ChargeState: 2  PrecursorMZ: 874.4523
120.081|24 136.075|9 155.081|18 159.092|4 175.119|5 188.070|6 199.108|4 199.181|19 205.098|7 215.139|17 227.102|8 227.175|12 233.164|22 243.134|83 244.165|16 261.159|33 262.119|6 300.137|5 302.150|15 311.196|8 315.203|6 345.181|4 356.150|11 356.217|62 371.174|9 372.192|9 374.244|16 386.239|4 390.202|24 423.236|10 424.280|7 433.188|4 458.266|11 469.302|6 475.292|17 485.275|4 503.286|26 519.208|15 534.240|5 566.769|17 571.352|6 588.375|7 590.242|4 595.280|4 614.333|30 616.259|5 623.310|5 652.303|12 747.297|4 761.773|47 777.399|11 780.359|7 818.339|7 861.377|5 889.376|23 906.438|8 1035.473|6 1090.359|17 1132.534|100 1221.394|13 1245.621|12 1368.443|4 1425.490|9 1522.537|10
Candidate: LELFLPEEYPMAAPK
Chance of being right: 0.99
Other possibilities: none close
Chemical formula: C83H126N16O23S
Monoisotopic mass: 1746.8902 Da
Mass error: -0.1 ppm
Intensity explained: 65%
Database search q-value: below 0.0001
From protein: Ubiquitin-conjugating enzyme E2 N (UBE2N, P61088)
Residues: 54-68
Measured neutral mass: 1746.890 Da
Residues the ladder does not order: L1-E2, P10-M11, P14-K15
Explained peaks:
imm F	120.081
imm Y	136.075
internal-PE-CO	199.108
a2	215.139
internal-PE	227.102
internal-LF-CO	233.164
b2	243.134
y2	244.165
internal-LF	261.159
internal-PMA	300.137
y3	315.203
b3	356.217
internal-PMAA	371.174
internal-ELF-H2O	372.192
internal-LFL	374.244
y4	386.239
internal-ELF	390.202
a4	475.292
b4-H2O	485.275
b4	503.286
internal-PEEY	519.208
y10++	566.769
y6	614.333
internal-PEEYP	616.259
y11++	623.310
internal-PEEYPM	747.297
y7	777.399
y8	906.438
y9	1035.473
y10	1132.534
y11	1245.621

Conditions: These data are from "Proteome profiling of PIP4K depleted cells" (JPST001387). The material is from Homo sapiens. Sample details: strain: U2OS; material: cells. The digest was prepared with trypsin. Acquired on Q Exactive.